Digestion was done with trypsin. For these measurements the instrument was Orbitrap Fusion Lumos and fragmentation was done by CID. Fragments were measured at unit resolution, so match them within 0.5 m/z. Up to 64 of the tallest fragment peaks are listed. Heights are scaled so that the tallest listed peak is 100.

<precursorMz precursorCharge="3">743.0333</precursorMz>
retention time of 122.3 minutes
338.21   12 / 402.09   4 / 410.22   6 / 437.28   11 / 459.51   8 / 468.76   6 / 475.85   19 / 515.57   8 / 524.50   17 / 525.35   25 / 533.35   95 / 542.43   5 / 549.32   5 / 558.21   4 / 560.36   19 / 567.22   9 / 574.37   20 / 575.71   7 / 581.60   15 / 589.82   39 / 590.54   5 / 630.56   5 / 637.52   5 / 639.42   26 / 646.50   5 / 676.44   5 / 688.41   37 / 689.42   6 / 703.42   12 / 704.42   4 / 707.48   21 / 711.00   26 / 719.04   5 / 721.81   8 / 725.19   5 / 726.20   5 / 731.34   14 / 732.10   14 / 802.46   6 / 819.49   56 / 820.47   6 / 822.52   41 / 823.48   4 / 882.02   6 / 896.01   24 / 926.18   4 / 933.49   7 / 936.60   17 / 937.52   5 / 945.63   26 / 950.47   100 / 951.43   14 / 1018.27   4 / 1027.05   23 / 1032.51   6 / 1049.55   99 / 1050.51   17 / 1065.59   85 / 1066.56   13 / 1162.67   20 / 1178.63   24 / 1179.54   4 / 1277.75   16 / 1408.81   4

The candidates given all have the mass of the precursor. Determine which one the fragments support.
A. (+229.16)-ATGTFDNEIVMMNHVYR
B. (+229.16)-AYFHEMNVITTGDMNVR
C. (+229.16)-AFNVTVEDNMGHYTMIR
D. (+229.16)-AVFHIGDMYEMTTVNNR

Option A, (+229.16)-ATGTFDNEIVMMNHVYR.

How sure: confident, 99%
Ions assigned: 338.21 [y2]; 410.22 [y6^2]; 437.28 [y3]; 475.85 [y7^2]; 524.50 [b8-H2O^2]; 525.35 [y8^2]; 533.35 [b8^2]; 542.43 [b4-H2O]; 560.36 [b4]; 574.37 [y4]; 589.82 [b9^2]; 630.56 [b10-H2O^2]; 639.42 [b10^2]; 646.50 [y10^2]; 688.41 [y5]; 703.42 [y11^2]; 707.48 [b5]; 802.46 [y6-NH3]; 819.49 [y6]; 820.47 [y6 isotope]; 822.52 [b6]; 823.48 [b6 isotope]; 896.01 [b14^2]; 933.49 [y7-NH3]; 936.60 [b7 or b15-H2O^2]; 945.63 [b15^2]; 950.47 [y7]; 951.43 [y7 isotope]; 1027.05 [b16^2]; 1032.51 [y8-NH3]; 1049.55 [y8]; 1050.51 [y8 isotope]; 1065.59 [b8]; 1066.56 [b8 isotope]; 1162.67 [y9]; 1178.63 [b9]; 1179.54 [b9 isotope]; 1277.75 [b10]; 1408.81 [b11]